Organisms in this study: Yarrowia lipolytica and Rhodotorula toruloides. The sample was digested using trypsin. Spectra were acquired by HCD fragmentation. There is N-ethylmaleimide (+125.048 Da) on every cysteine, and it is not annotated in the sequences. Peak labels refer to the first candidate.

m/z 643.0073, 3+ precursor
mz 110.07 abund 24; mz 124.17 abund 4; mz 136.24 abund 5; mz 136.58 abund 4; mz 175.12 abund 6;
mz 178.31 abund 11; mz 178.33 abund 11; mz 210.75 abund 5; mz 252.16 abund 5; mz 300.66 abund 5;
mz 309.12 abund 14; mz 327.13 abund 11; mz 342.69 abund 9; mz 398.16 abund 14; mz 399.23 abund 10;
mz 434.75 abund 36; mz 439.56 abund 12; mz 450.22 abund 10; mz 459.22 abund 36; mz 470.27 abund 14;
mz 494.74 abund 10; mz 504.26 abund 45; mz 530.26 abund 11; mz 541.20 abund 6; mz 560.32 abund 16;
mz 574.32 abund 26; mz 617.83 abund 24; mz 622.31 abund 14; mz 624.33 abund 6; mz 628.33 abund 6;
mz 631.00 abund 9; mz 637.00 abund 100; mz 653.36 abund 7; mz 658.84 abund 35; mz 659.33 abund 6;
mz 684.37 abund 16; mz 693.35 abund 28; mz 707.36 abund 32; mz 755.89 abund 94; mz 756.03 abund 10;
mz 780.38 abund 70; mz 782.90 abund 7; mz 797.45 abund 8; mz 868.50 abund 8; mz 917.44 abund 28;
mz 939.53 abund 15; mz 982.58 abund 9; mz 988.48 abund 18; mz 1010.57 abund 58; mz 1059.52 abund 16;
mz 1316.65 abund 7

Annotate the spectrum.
{"175.12": "y1 +R", "622.31": "y6", "693.35": "y7 +A", "780.38": "y8 +S", "917.44": "y9 +H", "459.22": "y9++", "988.48": "y10 +A", "494.74": "y10++", "1059.52": "y11 +A", "530.26": "y11++", "684.37": "b6", "342.69": "b6++", "797.45": "b7 +L", "399.23": "b7++", "868.50": "b8 +A", "434.75": "b8++", "939.53": "b9 +A", "470.27": "b9++", "1010.57": "b10 +A", "574.32": "b11++ +H", "617.83": "b12++ +S", "653.36": "b13++ +A", "450.22": "y9-H2O++", "637.00": "precursor-H2O+++", "110.07": "imm H"}

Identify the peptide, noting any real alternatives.
RATNLQLAAAHSASTASTR - 99%

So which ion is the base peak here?
Peak m/z 637.00 -> precursor-H2O+++: the whole peptide after loss of water.

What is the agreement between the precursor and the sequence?
Against the calculated m/z of 643.0083, the error is -1.6 ppm.

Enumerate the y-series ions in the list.
y1, y6, y7, y8, y9, y10 and y11.

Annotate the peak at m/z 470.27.
The ion observed at m/z 470.27 is b9++. It represents the first 9 residues (RATNLQLAA), charge 2+.